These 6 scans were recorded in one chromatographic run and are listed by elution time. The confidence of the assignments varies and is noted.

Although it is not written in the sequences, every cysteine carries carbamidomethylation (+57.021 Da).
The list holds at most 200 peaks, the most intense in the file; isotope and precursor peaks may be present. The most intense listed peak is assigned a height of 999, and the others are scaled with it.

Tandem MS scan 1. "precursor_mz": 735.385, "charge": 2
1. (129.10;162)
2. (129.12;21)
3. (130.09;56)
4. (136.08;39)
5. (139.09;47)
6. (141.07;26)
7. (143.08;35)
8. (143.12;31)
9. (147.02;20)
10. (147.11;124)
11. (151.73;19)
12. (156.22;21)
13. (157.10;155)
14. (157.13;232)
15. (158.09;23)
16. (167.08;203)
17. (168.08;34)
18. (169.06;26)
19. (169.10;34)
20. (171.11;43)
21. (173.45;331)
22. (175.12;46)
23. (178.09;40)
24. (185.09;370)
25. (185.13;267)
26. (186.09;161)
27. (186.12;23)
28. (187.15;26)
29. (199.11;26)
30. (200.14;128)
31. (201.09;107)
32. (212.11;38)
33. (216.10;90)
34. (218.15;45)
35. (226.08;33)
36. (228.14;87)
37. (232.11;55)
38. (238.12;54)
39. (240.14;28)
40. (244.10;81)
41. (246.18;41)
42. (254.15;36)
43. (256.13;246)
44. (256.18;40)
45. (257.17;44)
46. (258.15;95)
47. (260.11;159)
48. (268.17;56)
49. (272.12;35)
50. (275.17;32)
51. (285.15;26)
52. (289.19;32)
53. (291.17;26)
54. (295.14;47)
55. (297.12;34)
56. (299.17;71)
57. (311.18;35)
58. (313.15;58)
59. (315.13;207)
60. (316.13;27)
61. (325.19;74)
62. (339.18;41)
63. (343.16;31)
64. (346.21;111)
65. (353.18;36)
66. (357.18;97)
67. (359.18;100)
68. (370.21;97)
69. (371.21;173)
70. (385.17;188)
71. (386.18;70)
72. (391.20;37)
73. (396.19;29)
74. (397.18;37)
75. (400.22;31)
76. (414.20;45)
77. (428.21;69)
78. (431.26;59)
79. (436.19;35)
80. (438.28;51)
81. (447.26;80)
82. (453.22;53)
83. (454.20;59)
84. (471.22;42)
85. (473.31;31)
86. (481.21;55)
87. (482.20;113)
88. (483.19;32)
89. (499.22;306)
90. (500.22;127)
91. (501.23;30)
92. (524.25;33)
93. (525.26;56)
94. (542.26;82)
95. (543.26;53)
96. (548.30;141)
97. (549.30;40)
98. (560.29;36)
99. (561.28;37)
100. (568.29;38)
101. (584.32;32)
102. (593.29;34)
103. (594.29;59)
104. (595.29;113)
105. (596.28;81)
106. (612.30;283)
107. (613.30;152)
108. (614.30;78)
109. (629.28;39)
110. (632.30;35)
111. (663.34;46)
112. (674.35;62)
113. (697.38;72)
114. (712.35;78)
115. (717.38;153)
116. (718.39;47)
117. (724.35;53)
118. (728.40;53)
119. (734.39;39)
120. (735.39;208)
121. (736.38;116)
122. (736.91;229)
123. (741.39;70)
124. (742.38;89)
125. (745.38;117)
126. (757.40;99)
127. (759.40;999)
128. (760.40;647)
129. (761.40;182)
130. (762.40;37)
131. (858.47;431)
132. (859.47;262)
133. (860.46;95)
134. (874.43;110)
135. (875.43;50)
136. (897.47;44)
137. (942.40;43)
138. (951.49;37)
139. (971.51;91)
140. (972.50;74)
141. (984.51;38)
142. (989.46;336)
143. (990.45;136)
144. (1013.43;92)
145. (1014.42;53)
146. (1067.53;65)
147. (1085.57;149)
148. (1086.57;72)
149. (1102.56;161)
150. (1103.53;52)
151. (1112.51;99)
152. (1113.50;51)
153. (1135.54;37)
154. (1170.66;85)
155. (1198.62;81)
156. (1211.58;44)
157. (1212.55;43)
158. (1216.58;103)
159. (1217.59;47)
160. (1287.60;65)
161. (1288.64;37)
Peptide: (ac)-AAAENIVPNTTGAAK
Probability correct: 85%
Next best: none of these (15%)
Molecular formula: C62H104N18O23; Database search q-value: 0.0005; Protein: Glyceraldehyde-3-phosphate dehydrogenase (gap, D5RAR0)
Matched peaks:
y8: 759.40
y8 13C: 760.40
y9: 858.47
b2: 185.09
b5: 499.22
b6: 612.30
y9 13C: 859.47
b3: 256.13
int AEN: 315.13
b2-H2O: 167.08
b4: 385.17
y8 13C2: 761.40
y8-H2O²⁺: 371.21
y1-H2O: 129.10
a2: 157.10
b6 13C: 613.30
y6: 548.30
y2-H2O: 200.14
b5 13C: 500.22
y1: 147.11
y4: 346.21
a4: 357.18
y8-NH3: 742.38
a3: 228.14
int PNTTGA: 542.26
y5: 447.26
b6 13C2: 614.30
y8-H2O: 741.39
b4 13C: 386.18
int AENI: 428.21
b6-H2O: 594.29
int PNT: 313.15
y1-NH3: 130.09
b5-H2O: 481.21
b3-H2O: 238.12
int PNT-H2O: 295.14
int PNTT: 414.20
y2: 218.15
a5: 471.22
y8 13C3: 762.40
int AAE: 272.12
int VPN: 311.18
int AEN-H2O: 297.12
b2-H2O 13C: 168.08
y3: 289.19
b5 13C2: 501.23

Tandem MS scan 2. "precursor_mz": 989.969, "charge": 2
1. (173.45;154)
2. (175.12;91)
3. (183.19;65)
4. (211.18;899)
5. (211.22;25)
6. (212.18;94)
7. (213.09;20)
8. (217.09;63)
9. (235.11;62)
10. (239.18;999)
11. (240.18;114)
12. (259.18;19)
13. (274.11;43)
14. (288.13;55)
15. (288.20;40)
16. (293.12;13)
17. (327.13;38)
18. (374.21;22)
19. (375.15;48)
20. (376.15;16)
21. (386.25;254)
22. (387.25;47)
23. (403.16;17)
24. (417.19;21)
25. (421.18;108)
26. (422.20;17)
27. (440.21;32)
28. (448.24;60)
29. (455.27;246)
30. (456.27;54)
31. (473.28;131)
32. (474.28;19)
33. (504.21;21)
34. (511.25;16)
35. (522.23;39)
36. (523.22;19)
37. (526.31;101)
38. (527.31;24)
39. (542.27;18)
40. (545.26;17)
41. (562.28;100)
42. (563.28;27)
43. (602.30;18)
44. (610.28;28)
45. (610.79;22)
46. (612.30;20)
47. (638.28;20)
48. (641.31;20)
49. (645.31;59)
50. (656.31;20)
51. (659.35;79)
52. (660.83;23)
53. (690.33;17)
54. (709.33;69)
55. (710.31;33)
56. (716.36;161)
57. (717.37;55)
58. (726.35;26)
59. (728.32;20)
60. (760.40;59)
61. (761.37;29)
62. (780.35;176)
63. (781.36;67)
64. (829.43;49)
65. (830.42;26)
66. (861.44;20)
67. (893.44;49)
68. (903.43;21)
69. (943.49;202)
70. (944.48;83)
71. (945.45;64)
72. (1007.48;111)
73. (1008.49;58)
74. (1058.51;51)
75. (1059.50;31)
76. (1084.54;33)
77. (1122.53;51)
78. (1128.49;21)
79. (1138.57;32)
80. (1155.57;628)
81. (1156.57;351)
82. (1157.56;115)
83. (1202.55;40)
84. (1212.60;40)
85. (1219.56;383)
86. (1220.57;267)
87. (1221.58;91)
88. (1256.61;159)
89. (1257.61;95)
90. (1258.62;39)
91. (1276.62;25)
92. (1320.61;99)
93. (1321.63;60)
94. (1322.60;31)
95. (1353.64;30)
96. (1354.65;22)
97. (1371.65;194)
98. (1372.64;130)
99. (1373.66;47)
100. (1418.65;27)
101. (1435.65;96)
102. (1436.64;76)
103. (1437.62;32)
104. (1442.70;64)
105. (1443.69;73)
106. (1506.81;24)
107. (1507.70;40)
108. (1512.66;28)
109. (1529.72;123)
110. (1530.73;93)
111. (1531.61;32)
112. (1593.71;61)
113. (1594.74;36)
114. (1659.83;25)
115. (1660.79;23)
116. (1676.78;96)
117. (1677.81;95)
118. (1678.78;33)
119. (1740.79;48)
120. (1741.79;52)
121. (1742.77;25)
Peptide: (+26)-VLFSADTPDNIAM(ox)NCIR
Probability correct: 90%
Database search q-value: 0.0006; Protein: DNA polymerase III, beta subunit (dnaN, D5RFT5)
Matched peaks:
b2: 239.18
a2: 211.18
y10-CH4SO: 1155.57
y10: 1219.56
y10-CH4SO 13C: 1156.57
y10 13C: 1220.57
b3: 386.25
b4-H2O: 455.27
y8-CH4SO: 943.49
y12-CH4SO: 1371.65
y6: 780.35
y6-CH4SO: 716.36
y11-CH4SO: 1256.61
b4: 473.28
y12-CH4SO 13C: 1372.64
y14-CH4SO: 1529.72
y10-CH4SO 13C2: 1157.56
b2 13C: 240.18
y8: 1007.48
int FSAD: 421.18
b5-H2O: 526.31
y4: 562.28
y11: 1320.61
y12: 1435.65
y15-CH4SO: 1676.78
y11-CH4SO 13C: 1257.61
a2 13C: 212.18
y14-CH4SO 13C: 1530.73
y10 13C2: 1221.58
y1: 175.12
b6: 659.35
y5: 709.33
y6 13C: 781.36
int FS: 235.11
y14: 1593.71
y3: 448.24
b7: 760.40
y5-CH4SO: 645.31
y8 13C: 1008.49
y6-CH4SO 13C: 717.37
y15 13C: 1741.79
y9-CH4SO: 1058.51
y7: 893.44
int SADT: 375.15
y15: 1740.79
b3 13C: 387.25
y10-NH3: 1202.55
y2: 288.20
y11-CH4SO 13C2: 1258.62
int PDN: 327.13
int PDNI: 440.21
y9-CH4SO 13C: 1059.50
y10²⁺: 610.28
y4 13C: 563.28
b5-H2O 13C: 527.31
int PD: 213.09
b4 13C: 474.28
y4-NH3: 545.26
int PDNIA: 511.25

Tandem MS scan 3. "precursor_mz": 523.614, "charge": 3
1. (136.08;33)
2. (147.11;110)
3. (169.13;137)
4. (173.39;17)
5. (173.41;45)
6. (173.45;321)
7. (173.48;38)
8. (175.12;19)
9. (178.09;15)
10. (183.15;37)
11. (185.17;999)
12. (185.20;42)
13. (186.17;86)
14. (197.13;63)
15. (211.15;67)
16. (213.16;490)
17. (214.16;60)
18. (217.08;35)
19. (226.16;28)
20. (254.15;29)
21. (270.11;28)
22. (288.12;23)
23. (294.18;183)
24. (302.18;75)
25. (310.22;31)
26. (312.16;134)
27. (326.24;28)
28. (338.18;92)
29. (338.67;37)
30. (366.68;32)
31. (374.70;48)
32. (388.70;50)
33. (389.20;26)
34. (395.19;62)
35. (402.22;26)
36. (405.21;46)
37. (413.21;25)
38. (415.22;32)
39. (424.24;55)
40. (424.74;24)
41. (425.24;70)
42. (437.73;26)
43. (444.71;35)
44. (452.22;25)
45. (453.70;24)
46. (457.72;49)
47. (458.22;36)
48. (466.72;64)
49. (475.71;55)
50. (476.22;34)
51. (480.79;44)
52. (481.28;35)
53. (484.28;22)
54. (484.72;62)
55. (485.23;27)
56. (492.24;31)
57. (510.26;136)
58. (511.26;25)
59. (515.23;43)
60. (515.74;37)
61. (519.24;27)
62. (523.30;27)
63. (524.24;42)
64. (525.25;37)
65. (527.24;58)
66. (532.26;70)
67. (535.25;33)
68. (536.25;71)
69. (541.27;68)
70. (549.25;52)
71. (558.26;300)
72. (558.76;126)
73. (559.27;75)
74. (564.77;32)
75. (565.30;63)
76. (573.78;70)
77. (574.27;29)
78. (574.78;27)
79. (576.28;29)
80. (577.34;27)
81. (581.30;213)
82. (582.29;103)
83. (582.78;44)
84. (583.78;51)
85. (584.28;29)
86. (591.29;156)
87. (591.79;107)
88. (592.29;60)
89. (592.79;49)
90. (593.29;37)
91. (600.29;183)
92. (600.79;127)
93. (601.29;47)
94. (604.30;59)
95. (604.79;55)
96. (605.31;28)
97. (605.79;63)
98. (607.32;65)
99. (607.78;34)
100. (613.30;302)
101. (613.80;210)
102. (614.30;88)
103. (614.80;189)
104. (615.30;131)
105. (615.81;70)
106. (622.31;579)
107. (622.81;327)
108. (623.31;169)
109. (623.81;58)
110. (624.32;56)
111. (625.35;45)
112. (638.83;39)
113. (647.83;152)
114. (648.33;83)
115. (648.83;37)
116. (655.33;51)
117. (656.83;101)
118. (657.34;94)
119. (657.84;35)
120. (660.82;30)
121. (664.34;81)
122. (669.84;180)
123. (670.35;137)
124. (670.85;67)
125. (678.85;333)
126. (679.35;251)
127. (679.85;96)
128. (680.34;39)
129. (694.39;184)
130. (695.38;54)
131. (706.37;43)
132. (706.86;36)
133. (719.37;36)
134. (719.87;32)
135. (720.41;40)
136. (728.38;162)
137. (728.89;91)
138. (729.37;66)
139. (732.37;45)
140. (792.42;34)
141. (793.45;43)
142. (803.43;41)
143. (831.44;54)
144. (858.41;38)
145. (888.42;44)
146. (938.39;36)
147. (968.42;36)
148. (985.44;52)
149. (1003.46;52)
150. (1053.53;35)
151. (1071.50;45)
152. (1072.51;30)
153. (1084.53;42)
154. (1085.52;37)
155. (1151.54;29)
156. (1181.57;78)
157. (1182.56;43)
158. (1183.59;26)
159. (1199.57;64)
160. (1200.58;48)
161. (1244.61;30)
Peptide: IVLPVDTVIASEFK and a calcium ion in place of two protons (+37.947 Da), position not fixed by the fragments
Probability correct: 90%
Protein: Phosphoglycerate kinase (pgk, Q8RFN7)
Matched peaks:
a2: 185.17
y11²⁺: 622.31
b2: 213.16
y12²⁺: 678.85
y11²⁺ 13C: 622.81
y11-H2O²⁺: 613.30
y12²⁺ 13C: 679.35
y5: 581.30
y11-H2O²⁺ 13C: 613.80
y6: 694.39
y2: 294.18
y12-H2O²⁺: 669.84
y11²⁺ 13C2: 623.31
y13²⁺: 728.38
y12-H2O²⁺ 13C: 670.35
int PV-CO: 169.13
y4: 510.26
y1: 147.11
y12²⁺ 13C2: 679.85
y13²⁺ 13C: 728.89
y11-H2O²⁺ 13C2: 614.30
a2 13C: 186.17
y10²⁺: 573.78
int LP: 211.15
y12-H2O²⁺ 13C2: 670.85
int PV: 197.13
b2 13C: 214.16
y11²⁺ 13C3: 623.81
y3-H2O: 405.21
y7: 793.45
y9-H2O²⁺: 515.23
int LP-CO: 183.15
y9-H2O²⁺ 13C: 515.74
y13-H2O²⁺: 719.37
int SE: 217.08
y10-H2O²⁺: 564.77
y13-H2O²⁺ 13C: 719.87
int VLP: 310.22
y4-H2O: 492.24
b3: 326.24
y4 13C: 511.26

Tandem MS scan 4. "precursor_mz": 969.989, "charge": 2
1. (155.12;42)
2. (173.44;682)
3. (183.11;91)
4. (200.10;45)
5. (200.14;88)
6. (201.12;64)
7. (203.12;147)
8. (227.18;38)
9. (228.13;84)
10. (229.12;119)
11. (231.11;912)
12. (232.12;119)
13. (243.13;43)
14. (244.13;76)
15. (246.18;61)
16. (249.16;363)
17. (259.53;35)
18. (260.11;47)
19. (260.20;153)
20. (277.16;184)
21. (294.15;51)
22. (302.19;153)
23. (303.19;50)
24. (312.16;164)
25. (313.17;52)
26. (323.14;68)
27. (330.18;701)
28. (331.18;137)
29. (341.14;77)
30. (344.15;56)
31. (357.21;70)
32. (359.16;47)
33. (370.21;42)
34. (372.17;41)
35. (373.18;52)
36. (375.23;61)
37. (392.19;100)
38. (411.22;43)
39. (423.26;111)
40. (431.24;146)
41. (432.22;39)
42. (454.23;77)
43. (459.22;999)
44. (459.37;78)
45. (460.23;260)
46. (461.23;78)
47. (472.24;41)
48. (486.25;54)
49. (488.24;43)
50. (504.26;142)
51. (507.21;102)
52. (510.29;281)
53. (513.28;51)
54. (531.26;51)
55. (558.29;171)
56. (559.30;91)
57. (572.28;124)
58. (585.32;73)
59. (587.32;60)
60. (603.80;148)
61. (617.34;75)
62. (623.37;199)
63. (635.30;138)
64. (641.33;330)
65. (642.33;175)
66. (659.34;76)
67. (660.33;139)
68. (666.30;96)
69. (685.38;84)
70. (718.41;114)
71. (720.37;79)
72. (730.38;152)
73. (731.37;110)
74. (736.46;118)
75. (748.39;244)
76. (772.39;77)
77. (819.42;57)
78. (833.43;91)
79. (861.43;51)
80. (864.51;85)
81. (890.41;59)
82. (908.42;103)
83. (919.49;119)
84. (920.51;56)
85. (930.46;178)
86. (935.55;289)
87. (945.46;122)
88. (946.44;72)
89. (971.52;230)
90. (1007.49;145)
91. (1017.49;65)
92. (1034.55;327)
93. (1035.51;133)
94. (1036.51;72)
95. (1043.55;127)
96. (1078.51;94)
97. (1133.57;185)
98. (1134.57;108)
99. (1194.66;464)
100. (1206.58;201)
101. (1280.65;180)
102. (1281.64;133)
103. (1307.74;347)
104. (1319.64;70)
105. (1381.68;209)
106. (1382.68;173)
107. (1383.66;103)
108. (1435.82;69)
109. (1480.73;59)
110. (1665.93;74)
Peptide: (+26)-FGVEVTFVDTSNLEEVK
Probability correct: 90%
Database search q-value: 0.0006; Protein: L-methionine gamma-lyase (FN1419, Q8RDT4)
Matched peaks:
b4: 459.22
b2: 231.11
b3: 330.18
b6-H2O: 641.33
b4 13C: 460.23
y12: 1381.68
y10: 1133.57
y11: 1280.65
y12 13C: 1382.68
b5: 558.29
a3: 302.19
a2: 203.12
y4: 504.26
y8: 919.49
b2 13C: 232.12
y10 13C: 1134.57
b4 13C2: 461.23
b6: 659.34
y5: 617.34
y3-H2O: 357.21
y9-NH3: 1017.49
y2: 246.18
y3: 375.23
y13: 1480.73
y4-H2O: 486.25

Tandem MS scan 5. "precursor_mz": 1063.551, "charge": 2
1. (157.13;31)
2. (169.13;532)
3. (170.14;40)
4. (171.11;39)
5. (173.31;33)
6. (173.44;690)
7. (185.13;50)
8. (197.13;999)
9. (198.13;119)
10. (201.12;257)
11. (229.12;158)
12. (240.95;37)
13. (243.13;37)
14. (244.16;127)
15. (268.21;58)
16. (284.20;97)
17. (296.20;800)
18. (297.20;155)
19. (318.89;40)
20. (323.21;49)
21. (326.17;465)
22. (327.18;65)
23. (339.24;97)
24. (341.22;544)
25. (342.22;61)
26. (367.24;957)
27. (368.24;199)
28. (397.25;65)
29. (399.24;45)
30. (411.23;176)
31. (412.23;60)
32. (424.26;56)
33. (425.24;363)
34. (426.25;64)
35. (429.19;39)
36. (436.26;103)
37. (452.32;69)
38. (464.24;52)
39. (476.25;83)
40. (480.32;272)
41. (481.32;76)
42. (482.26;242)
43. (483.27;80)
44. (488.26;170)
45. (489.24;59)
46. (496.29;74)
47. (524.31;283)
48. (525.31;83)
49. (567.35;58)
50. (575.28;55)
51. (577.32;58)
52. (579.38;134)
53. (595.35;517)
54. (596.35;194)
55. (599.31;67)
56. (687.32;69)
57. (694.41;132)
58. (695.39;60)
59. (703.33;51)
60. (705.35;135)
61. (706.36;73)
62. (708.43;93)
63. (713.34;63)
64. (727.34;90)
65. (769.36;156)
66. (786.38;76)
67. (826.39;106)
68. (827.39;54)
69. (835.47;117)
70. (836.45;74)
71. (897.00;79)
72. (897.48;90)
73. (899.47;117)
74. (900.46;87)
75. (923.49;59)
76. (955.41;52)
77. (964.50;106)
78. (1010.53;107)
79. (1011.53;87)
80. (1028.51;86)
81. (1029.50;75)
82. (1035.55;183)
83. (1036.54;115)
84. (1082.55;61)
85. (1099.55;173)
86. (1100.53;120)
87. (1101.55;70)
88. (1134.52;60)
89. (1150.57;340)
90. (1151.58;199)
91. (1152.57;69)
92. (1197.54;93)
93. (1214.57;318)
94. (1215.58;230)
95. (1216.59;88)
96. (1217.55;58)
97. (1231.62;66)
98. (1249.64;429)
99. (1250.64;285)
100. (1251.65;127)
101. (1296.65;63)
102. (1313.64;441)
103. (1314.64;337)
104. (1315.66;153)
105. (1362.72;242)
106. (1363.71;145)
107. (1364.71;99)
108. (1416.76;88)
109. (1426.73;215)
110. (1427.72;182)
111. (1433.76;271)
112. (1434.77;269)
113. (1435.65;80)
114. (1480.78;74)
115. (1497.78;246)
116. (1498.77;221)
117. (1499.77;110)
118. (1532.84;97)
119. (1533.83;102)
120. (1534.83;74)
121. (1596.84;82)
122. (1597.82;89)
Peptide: unknown

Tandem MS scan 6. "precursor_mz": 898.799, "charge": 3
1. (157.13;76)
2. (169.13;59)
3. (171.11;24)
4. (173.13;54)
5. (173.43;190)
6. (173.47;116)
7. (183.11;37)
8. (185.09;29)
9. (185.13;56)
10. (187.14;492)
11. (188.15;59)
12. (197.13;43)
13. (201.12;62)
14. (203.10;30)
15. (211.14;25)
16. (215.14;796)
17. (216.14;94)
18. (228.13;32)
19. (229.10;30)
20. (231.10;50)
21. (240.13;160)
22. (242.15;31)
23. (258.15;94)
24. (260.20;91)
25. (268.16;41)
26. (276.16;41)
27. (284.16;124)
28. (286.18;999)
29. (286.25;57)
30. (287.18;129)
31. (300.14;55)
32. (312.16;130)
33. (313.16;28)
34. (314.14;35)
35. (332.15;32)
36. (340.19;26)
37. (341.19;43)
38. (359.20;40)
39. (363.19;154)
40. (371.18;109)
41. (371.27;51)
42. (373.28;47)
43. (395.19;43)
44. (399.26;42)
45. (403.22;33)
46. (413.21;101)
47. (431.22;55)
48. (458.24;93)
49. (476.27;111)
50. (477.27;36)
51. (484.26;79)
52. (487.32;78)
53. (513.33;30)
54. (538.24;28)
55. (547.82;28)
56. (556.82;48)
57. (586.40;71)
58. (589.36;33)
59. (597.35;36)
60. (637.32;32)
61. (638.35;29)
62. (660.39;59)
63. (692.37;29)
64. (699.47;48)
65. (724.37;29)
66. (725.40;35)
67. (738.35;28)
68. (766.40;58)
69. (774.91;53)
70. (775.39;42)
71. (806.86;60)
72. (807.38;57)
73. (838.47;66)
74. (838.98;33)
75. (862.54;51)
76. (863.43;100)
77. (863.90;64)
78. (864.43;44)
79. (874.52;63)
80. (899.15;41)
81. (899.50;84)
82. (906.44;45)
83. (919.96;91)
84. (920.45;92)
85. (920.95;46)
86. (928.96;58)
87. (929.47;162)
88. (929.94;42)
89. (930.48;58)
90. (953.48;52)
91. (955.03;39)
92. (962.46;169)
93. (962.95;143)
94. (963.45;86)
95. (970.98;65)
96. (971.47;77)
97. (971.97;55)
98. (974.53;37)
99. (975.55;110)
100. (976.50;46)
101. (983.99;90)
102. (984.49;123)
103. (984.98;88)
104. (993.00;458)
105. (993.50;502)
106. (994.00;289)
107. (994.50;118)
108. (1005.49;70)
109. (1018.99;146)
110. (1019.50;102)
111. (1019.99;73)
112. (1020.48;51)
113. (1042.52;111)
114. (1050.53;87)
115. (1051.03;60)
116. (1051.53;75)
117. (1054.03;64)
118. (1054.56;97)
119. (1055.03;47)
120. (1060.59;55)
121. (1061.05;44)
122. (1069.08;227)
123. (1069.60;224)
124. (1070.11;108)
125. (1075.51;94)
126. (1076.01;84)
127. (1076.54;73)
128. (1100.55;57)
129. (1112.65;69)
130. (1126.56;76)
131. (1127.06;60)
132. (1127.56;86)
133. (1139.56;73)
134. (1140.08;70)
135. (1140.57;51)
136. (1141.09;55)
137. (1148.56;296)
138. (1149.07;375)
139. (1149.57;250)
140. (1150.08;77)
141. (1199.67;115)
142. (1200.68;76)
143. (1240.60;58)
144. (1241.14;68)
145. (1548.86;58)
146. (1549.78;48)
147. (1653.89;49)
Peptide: TLAIPVDPELTEEEKEYIVNILK, carrying a potassium ion in place of a proton (+37.956 Da) at an undetermined site
Probability correct: 90%
Protein: DegT/DnrJ/EryC1/StrS aminotransferase family protein (degT, D5RFH1)
Matched peaks:
b3: 286.18
b2: 215.14
y16²⁺ 13C: 993.50
y3²⁺: 187.14
y16²⁺: 993.00
y19²⁺: 1148.56
y16²⁺ 13C2: 994.00
int PVD: 312.16
b3 13C: 287.18
y16-NH3²⁺: 984.49
y16²⁺ 13C3: 994.50
b2 13C: 216.14
y2: 260.20
y16-H2O²⁺: 983.99
y16-NH3²⁺ 13C: 984.98
y4: 487.32
y19-H2O²⁺: 1139.56
y5: 586.40
y7: 862.54
y6: 699.47
y3: 373.28
b2-H2O: 197.13
b4: 399.26
b3-H2O: 268.16
int PVD 13C: 313.16

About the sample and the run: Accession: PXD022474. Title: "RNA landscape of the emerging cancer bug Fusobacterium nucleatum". Source species: Fusobacterium nucleatum subsp. nucleatum ATCC 23726. The sample: strain: ATCC 23726. Proteins were proteolysed with trypsin. The instrument was Orbitrap Fusion, and the fragmentation method was HCD.